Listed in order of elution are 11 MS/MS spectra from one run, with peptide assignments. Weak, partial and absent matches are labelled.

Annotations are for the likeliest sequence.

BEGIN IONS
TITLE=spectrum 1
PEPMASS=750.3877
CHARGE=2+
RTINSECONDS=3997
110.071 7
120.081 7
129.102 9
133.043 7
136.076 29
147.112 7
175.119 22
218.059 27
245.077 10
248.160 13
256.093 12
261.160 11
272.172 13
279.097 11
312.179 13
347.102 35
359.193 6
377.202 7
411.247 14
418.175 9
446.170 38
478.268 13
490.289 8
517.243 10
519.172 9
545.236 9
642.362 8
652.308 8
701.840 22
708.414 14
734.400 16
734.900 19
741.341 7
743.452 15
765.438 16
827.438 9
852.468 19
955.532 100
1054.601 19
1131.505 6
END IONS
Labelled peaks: y1 147.112; y7 743.452; y9 955.532; y9^2+ 478.268; y10 1054.601; b2 218.059; b3 347.102; b4 446.170; b5 545.236; y1-18 129.102; a4 418.175; a5 517.243; imm(C(cam)) 133.043
ID: GC(cam)EVVPDVNVAGRK, probability 90%
Molecular formula: C62H106N20O21S
Calculated mass: 1498.7562 Da
Precursor error: +3.1 ppm
Share of listed intensity explained: 47%
Bond coverage: 6 of 13
Precursor neutral mass: 1498.761 Da

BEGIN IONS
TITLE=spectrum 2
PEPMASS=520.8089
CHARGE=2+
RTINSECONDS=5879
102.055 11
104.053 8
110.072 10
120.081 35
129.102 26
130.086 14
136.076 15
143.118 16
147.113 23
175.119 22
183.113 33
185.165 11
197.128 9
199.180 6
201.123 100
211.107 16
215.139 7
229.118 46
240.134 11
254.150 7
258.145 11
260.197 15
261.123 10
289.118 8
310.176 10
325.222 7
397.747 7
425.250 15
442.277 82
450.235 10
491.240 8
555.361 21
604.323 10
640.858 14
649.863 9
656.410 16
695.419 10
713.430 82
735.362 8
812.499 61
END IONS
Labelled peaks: y1 175.119; y4 442.277; y5 555.361; y6 656.410; y7 713.430; y8 812.499; b2 229.118; y4-17 425.250; y7-18 695.419; y8-18^2+ 397.747; b2-18 211.107; b3-18 310.176; a1 102.055; a2 201.123; int. TL-18 197.128; int. TL 215.139; int. VGT-18 240.134; int. VGT 258.145
ID: EVVGTLPGLR, probability 99%
Molecular formula: C46H81N13O14
Calculated mass: 1039.6026 Da
Precursor error: +0.6 ppm
Share of listed intensity explained: 64%
Bond coverage: 6 of 9
Precursor neutral mass: 1039.603 Da

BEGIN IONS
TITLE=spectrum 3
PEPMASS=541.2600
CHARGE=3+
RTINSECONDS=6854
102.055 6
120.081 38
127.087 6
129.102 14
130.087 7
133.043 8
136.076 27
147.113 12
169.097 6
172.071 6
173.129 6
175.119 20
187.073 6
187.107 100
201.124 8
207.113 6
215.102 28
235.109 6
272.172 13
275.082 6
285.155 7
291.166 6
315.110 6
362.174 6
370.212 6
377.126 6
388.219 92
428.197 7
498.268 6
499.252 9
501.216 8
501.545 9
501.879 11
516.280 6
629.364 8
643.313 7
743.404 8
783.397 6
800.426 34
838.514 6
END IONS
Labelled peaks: y1 147.113; y3 291.166; y4 388.219; y5 516.280; y6 629.364; y7 743.404; y8 800.426; b2 215.102; b3 362.174; y1-18 129.102; y1-17 130.087; y4-18 370.212; y5-18 498.268; y5-17 499.252; y8-17 783.397; a2 187.107; int. GN 172.071; int. FS-28 207.113; int. FS 235.109; int. C(cam)N 275.082; int. GNL 285.155; imm(F) 120.081; imm(C(cam)) 133.043
ID: DVFSC(cam)NVGNLQPGSK, probability 99%
Molecular formula: C68H108N20O24S
Calculated mass: 1620.7566 Da
Precursor error: +1.0 ppm
Share of listed intensity explained: 73%
Bond coverage: 9 of 14
Precursor neutral mass: 1620.758 Da

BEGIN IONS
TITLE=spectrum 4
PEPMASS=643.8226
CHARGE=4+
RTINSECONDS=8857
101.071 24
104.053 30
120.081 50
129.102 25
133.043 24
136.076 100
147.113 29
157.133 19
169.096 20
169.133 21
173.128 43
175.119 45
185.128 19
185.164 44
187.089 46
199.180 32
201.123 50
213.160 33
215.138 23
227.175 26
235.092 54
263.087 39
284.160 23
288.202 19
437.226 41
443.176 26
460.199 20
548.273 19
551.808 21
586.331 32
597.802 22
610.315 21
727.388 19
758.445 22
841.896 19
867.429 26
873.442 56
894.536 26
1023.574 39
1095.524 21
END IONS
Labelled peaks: y1 175.119; y2 288.202; y7 867.429; y9 1095.524; y9^2+ 548.273; y10^2+ 597.802; y15^2+ 841.896; b2 201.123; b8 727.388; b7-18 610.315; a2 173.128; imm(Q) 101.071; imm(C(cam)) 133.043; imm(Y) 136.076
ID: VTGPTATVYGC(cam)GTLVDLC(cam)QGPHLR, probability 90%
Molecular formula: C110H178N32O35S2
Calculated mass: 2571.2574 Da
Precursor error: +1.5 ppm
Share of listed intensity explained: 36%
Bond coverage: 8 of 23
Precursor neutral mass: 2571.261 Da

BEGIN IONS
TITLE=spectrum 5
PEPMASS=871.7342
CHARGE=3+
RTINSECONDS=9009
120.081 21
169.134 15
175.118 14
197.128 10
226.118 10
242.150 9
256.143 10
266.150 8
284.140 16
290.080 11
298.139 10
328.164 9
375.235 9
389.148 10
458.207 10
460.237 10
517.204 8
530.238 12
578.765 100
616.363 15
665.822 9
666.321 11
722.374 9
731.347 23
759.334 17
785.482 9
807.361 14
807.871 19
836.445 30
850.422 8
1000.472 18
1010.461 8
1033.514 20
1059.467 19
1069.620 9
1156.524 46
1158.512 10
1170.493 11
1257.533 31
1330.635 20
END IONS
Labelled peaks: y1 175.118; y6 731.347; y9 1059.467; y9^2+ 530.238; y10 1156.524; y10^2+ 578.765; y14^2+ 807.361; b2 290.080; b3 389.148; b4 517.204; b6 759.334; b8 1000.472; int. PV-28 169.134; int. PV 197.128; int. QP 226.118; int. QL 242.150; int. APE 298.139; int. PVC(cam)T 458.207
ID: C(cam)EVQLELQPVC(cam)TPPC(cam)APEAVC(cam)R, probability 90%
Molecular formula: C108H177N31O36S4
Calculated mass: 2612.1855 Da
Precursor error: -1.8 ppm
Share of listed intensity explained: 54%
Bond coverage: 9 of 21
Precursor neutral mass: 2612.181 Da

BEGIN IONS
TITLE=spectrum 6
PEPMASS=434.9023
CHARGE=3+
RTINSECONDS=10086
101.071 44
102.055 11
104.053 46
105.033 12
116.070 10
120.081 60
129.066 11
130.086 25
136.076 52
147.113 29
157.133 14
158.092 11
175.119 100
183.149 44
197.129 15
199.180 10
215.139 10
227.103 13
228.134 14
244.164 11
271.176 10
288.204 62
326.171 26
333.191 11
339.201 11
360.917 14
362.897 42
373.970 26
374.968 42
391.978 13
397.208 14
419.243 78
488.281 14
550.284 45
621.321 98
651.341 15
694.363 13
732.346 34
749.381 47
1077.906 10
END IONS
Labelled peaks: y1 175.119; y2 288.204; y3 419.243; y4 550.284; y5 621.321; y6 749.381; y1-17 158.092; y2-17 271.176; y6-17 732.346; b3-18 326.171; a1 102.055; a2 215.139; int. PLQ 339.201; imm(Q) 101.071; imm(M) 104.053
ID: ELTPLQAMMLR, probability 99%
Molecular formula: C56H99N15O16S2
Calculated mass: 1301.6836 Da
Precursor error: +1.2 ppm
Share of listed intensity explained: 54%
Bond coverage: 6 of 10
Precursor neutral mass: 1301.685 Da

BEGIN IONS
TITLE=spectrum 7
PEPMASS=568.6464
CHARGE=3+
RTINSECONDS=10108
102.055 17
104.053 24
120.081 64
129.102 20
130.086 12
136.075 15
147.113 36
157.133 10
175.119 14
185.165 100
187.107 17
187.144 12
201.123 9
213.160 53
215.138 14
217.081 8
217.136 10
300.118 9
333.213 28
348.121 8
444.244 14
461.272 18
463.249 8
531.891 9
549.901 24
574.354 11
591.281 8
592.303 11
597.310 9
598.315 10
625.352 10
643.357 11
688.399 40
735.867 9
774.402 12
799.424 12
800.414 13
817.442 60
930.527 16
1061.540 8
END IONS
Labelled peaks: y1 147.113; y3 333.213; y4 461.272; y5 574.354; y6 688.399; y7 817.442; y8 930.527; b2 213.160; b7 774.402; y1-18 129.102; y1-17 130.086; y4-17 444.244; y7-18 799.424; y7-17 800.414; b6-18 625.352; a2 185.165; int. SV 187.107; int. IT-28 187.144; int. IT 215.138; int. SE 217.081; int. SEM 348.121; imm(E) 102.055; imm(M) 104.053
ID: LVITSEMIENIQSVK, probability 99%
Molecular formula: C74H130N18O25S
Calculated mass: 1702.9175 Da
Precursor error: -0.1 ppm
Share of listed intensity explained: 70%
Bond coverage: 8 of 14
Precursor neutral mass: 1702.917 Da

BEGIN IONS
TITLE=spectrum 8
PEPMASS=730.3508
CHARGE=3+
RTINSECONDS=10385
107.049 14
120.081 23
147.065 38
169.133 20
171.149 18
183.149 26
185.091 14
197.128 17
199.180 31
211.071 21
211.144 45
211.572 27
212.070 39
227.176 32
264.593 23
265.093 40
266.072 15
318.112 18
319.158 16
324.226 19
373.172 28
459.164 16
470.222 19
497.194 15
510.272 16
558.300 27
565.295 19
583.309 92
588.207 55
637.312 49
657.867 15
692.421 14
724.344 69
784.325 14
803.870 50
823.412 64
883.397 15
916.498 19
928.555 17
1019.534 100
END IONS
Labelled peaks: y5 637.312; y5^2+ 319.158; y6 724.344; y7 823.412; y9 1019.534; y9^2+ 510.272; y14^2+ 803.870; b5 470.222; b6 583.309; b6-18 565.295; int. PV-28 169.133; int. PL-28 183.149; int. PS 185.091; int. PV 197.128; int. LL-28 199.180; int. PL 211.144; int. LL 227.176; int. PLL 324.226; int. PSNC(cam) 459.164; int. PSNC(cam)E 588.207; imm(F) 120.081
ID: GSDPLLPSNC(cam)EPVVSPSMFR, probability 90%
Molecular formula: C94H149N25O31S2
Calculated mass: 2188.0293 Da
Precursor error: +0.6 ppm
Share of listed intensity explained: 65%
Bond coverage: 6 of 19
Precursor neutral mass: 2188.031 Da

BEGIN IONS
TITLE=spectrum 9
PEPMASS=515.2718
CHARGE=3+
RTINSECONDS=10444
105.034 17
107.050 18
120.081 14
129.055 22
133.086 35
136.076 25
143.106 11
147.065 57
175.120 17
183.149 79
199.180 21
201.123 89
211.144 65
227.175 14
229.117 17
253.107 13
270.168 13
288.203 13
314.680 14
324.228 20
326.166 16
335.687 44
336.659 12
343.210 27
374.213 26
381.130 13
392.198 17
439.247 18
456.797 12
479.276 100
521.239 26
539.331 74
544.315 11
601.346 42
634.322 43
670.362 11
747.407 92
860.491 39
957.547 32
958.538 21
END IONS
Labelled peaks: y3 392.198; y4 521.239; y5 634.322; y6 747.407; y7 860.491; y8 957.547; y8^2+ 479.276; b2 211.144; a2 183.149; int. LI-28 199.180; int. IS 201.123; int. LI 227.175; int. PLI 324.228
ID: PISC(cam)EPLIIQ(deam)MNK, probability 85%; else PISC(cam)EPLIIQMN(deam)K, probability 5%
The peaks do not settle the modification site.
Molecular formula: C67H114N16O21S2
Calculated mass: 1542.7786 Da
Precursor error: +9.7 ppm
Share of listed intensity explained: 51%
Bond coverage: 7 of 12
Precursor neutral mass: 1542.794 Da

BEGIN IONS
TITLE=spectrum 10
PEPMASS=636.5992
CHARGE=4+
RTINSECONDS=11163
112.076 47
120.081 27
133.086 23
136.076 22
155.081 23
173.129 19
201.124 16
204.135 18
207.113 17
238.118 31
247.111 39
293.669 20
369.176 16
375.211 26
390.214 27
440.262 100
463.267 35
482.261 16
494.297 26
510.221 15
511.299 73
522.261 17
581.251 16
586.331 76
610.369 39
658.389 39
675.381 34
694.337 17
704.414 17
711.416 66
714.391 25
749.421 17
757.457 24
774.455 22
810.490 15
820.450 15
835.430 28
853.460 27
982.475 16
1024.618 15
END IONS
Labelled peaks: y4 440.262; y5 511.299; y6 610.369; y7 711.416; y8 810.490; y17^2+ 853.460; b5-18 494.297; b8-18 749.421; b9-18 820.450; int. PGPEE 510.221
ID: PSLTLPASAPGPEEALTTVTVAPAPR, probability 60%
Precursor neutral mass: 2542.368 Da

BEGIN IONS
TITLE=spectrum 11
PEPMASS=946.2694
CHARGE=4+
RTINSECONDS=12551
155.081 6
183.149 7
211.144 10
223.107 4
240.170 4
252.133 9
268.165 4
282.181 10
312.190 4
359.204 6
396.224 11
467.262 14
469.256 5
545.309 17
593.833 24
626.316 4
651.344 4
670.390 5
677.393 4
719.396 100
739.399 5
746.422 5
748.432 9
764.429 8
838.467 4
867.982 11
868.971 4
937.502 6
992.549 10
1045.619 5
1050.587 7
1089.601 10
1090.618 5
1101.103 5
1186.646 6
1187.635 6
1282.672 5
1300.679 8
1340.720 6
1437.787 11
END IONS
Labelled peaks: y3 359.204; y6 670.390; y8 838.467; y10 992.549; y11 1089.601; y11^2+ 545.309; y12 1186.646; y12^2+ 593.833; y14 1340.720; y15 1437.787; y15^2+ 719.396; y18^2+ 867.982; y23^2+ 1101.103; b13 1300.679; b13-18 1282.672; a2 223.107; int. PG 155.081; int. PI-28 183.149; int. PI 211.144; int. PPG 252.133; int. PLG 268.165; int. AIP 282.181; int. PIT 312.190; int. PGIQ 396.224; int. PGIQA 467.262
ID: SYPITPLGSAEAIPLAPGIQAPSLPPGPPPGPAPTLPSR, probability 90%
Molecular formula: C175H277N43O50
Calculated mass: 3781.0454 Da
Precursor error: +0.8 ppm
Share of listed intensity explained: 79%
Bond coverage: 11 of 38
Precursor neutral mass: 3781.048 Da

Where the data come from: The sample analysed here came from Homo sapiens. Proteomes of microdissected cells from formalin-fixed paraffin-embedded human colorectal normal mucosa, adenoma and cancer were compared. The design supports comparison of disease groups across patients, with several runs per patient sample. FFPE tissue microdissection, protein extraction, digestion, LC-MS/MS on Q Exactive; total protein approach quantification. Recorded for this sample: material: colorectal tissue, microdissected cells (FFPE); clinical group: adenoma. The sample was digested using trypsin. Spectra were acquired by HCD fragmentation.